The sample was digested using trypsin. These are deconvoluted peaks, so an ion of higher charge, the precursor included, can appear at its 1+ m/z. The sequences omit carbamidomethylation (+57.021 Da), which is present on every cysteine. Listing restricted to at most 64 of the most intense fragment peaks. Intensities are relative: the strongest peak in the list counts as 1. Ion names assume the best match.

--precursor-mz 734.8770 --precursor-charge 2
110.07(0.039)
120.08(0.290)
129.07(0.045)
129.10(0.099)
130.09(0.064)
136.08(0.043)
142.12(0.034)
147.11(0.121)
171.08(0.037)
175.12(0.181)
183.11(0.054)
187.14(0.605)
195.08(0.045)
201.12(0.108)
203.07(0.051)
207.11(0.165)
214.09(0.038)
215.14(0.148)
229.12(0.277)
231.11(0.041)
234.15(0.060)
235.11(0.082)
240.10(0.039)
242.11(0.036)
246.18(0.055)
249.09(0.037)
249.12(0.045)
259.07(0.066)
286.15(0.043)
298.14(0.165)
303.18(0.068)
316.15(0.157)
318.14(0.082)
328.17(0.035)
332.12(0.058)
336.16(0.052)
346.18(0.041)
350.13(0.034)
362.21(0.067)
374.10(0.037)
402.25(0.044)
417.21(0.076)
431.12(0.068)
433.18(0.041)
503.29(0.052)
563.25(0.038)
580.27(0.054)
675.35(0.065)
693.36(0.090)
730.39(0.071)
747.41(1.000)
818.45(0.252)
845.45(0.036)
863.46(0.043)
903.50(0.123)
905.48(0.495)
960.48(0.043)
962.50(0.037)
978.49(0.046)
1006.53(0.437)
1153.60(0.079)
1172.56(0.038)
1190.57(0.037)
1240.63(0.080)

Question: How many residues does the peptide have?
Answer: Peptide length = 13 residues.

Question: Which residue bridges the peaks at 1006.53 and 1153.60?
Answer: It works out to 147.07, which fits phenylalanine (F) (residue mass 147.07).

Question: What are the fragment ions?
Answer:
175.12: y1
303.18: y2
402.25: y3
503.29: y4
747.41: y6
818.45: y7
905.48: y8
1006.53: y9
1153.60: y10
1240.63: y11
229.12: b2
316.15: b3
286.15: y2-17
730.39: y6-17
298.14: b3-18
201.12: a2
203.07: internal DS
207.11: internal SF-28
231.11: internal FT-18
235.11: internal SF
249.12: internal FT
318.14: internal SFT-18
328.17: internal PFT-18
332.12: internal DSF-18
336.16: internal SFT
346.18: internal PFT
350.13: internal DSF
417.21: internal APFT
120.08: imm. F

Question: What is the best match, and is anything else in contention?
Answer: LDSFTSAPFTVQR
Reliability: 99%

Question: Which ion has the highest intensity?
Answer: Peak at m/z 747.41, assigned y6: the last 6 residues (PFTVQR), charge 1+.